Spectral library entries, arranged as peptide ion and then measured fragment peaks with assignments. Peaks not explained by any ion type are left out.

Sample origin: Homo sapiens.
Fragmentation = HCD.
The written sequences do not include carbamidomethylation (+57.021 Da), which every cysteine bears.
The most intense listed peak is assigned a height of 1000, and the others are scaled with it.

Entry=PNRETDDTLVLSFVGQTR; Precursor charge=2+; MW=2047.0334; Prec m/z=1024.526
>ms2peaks
120.0807	50 "immonium F"
175.1183	96 "y1"
276.1630	38 "y2"
368.2023	69 "b3"
497.2496	45 "b4"
707.3795	61 "y6"
713.3165	916 "b6"
794.4062	106 "y7"
828.3454	1000 "b7"
907.5001	96 "y8"
1015.5126	394 "p-H2O²⁺"
1016.0093	918 "p-NH3²⁺"
1141.5535	104 "b10"
1220.7003	850 "y11"
1254.6127	219 "b11"
1335.7222	787 "y12"
1587.8096	68 "b14"
END
Certainty: secure, 99%

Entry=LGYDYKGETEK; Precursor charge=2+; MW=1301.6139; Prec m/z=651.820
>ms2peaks
129.1031	552 "y1-H2O"
130.0872	457 "y1-NH3"
136.0768	826 "immonium Y"
147.1137	268 "y1"
171.1145	102 "b2"
258.1481	114 "y2-H2O"
279.0994	140 "int. YD"
336.1218	224 "int. GYD"
377.2047	258 "y3"
449.2077	221 "b4"
545.2549	242 "y5-H2O"
563.2706	833 "y5"
566.7658	674 "y9²⁺"
595.2796	1000 "y10²⁺"
691.3689	460 "y6"
854.4329	644 "y7"
969.4637	523 "y8"
1132.5299	203 "y9"
1189.5414	604 "y10"
END
Certainty: secure, 99%